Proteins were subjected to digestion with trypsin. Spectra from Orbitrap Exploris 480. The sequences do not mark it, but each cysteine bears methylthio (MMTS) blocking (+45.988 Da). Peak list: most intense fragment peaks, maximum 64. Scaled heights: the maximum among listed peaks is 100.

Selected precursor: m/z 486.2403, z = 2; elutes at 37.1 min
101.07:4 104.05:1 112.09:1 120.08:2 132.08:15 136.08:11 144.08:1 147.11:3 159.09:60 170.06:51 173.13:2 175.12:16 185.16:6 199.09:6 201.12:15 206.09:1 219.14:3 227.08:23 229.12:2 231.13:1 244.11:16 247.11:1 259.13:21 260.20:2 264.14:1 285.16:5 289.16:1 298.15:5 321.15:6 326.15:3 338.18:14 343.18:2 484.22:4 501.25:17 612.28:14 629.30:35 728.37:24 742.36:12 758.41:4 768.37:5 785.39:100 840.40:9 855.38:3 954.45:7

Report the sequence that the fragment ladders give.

Precursor neutral mass is 970.466 Da (m/z 486.2403, charge state 2+).

From a start of water plus a proton (19.018), the y ions read from the C-terminal end:
y1 175.12: +156.10 = R
y3 501.25: +326.13 = a mass that would fit Y + Y
y4 629.30: +128.05 = Q
y5 728.37: +99.07 = V
y6 785.39: +57.02 = G
From the last y ion up to MH+: 186.08 = W

b fragments, read from the N-terminus, starting with one proton (1.007):
b2 244.11: +243.10 = maybe D + K, or D + Q, or E + N, or G + W; order not shown
b3 343.18: +99.07 = V

Result: WGVQ<gap 326.13>R, incomplete where a mass is shown.

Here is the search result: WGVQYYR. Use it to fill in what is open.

Gap 326.13 -> YY (326.127)
The peptide's calculated mass is 970.466 Da.

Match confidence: 99%
Explained peaks: 175.12 -> y1, 501.25 -> y3, 629.30 -> y4, 728.37 -> y5, 785.39 -> y6, 244.11 -> b2, 343.18 -> b3, 321.15 -> y2-NH3, 484.22 -> y3-NH3, 612.28 -> y4-NH3, 768.37 -> y6-NH3, 285.16 -> int(GVQ), 101.07 -> Q immonium, 112.09 -> R-NH3 immonium, 136.08 -> Y immonium, 159.09 -> W immonium